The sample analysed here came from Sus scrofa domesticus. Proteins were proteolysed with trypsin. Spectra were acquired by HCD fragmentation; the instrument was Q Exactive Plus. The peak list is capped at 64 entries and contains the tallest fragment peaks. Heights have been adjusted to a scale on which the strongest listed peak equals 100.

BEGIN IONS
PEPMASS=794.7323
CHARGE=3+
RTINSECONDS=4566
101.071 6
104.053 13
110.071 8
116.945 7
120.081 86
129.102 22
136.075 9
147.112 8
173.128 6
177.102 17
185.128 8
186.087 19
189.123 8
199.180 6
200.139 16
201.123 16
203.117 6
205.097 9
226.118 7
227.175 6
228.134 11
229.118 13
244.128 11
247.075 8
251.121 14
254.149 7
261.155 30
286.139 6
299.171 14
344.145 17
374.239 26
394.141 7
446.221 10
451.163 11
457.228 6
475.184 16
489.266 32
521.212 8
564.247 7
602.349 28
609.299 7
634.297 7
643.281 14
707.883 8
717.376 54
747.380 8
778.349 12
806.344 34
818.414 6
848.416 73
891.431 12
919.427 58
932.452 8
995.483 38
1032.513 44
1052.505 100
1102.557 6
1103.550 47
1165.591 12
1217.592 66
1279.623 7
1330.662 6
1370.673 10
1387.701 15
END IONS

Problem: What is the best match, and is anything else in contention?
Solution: N[+0.9840]GIGYHYILANLGFMDIDLNK, highly likely, 95%

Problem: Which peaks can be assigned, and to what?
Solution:
M immonium 104.053
H immonium 110.071
F immonium 120.081
y1-H2O 129.102
Y immonium 136.075
y1 147.112
internal GF-CO 177.102
internal LA 185.128
internal AN 186.087
internal IL-CO 199.180
internal NL-CO 200.139
internal DI-CO 201.123
internal GF 205.097
internal IL 227.175
internal NL 228.134
internal DI 229.118
y2-NH3 244.128
internal MD 247.075
y2 261.155
b3 286.139
internal LAN 299.171
internal DID 344.145
y3 374.239
internal FMD 394.141
internal GFMD 451.163
internal DIDL 457.228
internal MDID 475.184
y4 489.266
internal GYHY 521.212
y5 602.349
b11++ 609.299
b6 643.281
y6 717.376
a7 778.349
b7 806.344
y7 848.416
a8 891.431
b8 919.427
y8 995.483
b9 1032.513
y9 1052.505
b10 1103.550
y10 1165.591
b11 1217.592
y11 1279.623
b13-NH3 1370.673
b13 1387.701